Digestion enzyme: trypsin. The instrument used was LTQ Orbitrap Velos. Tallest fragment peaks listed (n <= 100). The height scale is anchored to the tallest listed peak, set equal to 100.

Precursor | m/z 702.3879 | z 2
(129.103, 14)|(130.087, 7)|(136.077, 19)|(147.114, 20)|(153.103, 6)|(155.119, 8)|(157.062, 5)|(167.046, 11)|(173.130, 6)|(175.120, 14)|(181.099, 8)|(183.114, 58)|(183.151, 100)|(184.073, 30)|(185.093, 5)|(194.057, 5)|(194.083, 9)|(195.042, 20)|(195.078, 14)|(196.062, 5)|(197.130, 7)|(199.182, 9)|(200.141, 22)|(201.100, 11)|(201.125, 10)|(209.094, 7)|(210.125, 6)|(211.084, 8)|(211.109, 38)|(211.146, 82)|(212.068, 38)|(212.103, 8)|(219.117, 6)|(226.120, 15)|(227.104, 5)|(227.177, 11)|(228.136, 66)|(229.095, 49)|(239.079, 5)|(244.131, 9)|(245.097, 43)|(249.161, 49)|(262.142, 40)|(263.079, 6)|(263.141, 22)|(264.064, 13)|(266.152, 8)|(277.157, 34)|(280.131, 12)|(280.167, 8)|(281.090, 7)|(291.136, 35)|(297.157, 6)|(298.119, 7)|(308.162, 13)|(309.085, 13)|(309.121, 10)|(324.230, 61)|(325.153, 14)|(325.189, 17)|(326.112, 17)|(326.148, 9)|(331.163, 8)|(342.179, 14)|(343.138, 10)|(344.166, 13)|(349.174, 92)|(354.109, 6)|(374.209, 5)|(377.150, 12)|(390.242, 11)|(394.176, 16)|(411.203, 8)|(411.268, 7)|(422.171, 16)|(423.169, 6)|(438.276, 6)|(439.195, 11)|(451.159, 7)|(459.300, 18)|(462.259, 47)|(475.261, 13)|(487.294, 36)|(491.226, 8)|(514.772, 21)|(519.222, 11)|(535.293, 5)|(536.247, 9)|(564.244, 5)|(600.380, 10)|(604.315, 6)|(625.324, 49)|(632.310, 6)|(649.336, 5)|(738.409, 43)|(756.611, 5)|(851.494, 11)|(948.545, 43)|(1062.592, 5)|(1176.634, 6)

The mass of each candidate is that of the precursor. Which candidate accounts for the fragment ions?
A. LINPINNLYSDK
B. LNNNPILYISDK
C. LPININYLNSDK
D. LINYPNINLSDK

The answer is LNNNPILYISDK, option B.

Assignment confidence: secure
Annotated peaks:
y1-H2O	129.103
y1-NH3	130.087
imm Y	136.077
y1	147.114
a2	200.141
b2-H2O	210.125
b2-NH3	211.109
b2	228.136
y2-H2O	244.131
y2	262.142
internal PIL	324.230
b3-NH3	325.153
internal NPI	325.189
internal NNP	326.148
y3-H2O	331.163
b3	342.179
internal NNN	343.138
y3	349.174
internal ILY	390.242
internal NPIL	438.276
b4-NH3	439.195
y4	462.259
internal PILY	487.294
b5-NH3	536.247
internal PILYI	600.380
y5	625.324
b6-NH3	649.336
y6	738.409
y7	851.494
y8	948.545
y9	1062.592
y10	1176.634